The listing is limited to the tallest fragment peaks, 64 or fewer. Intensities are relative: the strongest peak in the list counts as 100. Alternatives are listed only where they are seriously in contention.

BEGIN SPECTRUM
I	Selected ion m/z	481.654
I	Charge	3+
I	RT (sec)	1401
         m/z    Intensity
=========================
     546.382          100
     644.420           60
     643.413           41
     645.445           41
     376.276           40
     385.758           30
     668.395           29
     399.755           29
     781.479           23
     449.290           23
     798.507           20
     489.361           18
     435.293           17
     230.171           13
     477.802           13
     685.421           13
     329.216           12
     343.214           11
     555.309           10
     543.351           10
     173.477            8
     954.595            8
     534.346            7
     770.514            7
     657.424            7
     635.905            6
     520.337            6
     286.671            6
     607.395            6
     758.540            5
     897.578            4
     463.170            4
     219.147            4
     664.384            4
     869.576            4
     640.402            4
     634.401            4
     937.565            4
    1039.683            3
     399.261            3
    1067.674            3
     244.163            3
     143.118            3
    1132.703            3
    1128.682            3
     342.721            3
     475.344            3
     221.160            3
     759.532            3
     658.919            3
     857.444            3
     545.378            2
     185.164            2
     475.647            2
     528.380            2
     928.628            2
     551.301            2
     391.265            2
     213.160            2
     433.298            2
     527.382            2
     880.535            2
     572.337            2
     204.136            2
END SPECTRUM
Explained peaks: y3 546.382; y4 645.445; y1 376.276; b4-NH3 668.395; b5^2+ 399.755; b5-NH3 781.479; b6^2+ 449.290; b5 798.507; y2 489.361; cleaved tag 230.171; b7^2+ 477.802; b4 685.421; b4^2+ 343.214; b3-NH3 555.309; b7 954.595; b8^2+ 534.346; a5 770.514; a4 657.424; y8-H2O^2+ 520.337; b3^2+ 286.671; y5 758.540; b6 897.578; a6 869.576; b7-NH3 937.565; y8-H2O 1039.683; b8 1067.674; int(LV-CO) 185.164; prec-H2O^3+ 475.647; int(LV) 213.160; b3 572.337
Proposed peptides:
1) (tmt)-REGLLVGLK(tmt), 99%
Theoretical neutral mass: 1441.9386 Da
Backbone bonds with an ion: 6 of 8
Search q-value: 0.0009
Protein: Intraflagellar transport protein 122 homolog (IFT122, H9CTG6)
Species: Chlamydomonas reinhardtii
Precursor neutral mass: 1441.940 Da

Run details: The origin of the sample is Chlamydomonas reinhardtii. Cells grown in TAP or nitrogen-free TAP under continuous light at 25 °C; extracellular vesicles isolated from culture medium and proteins analysed by LC-MS/MS on an Orbitrap Fusion. Conditions of this sample: material: extracellular vesicles from culture medium. The digest was prepared with trypsin. Tandem mass spectra were obtained on Orbitrap Fusion by means of HCD fragmentation.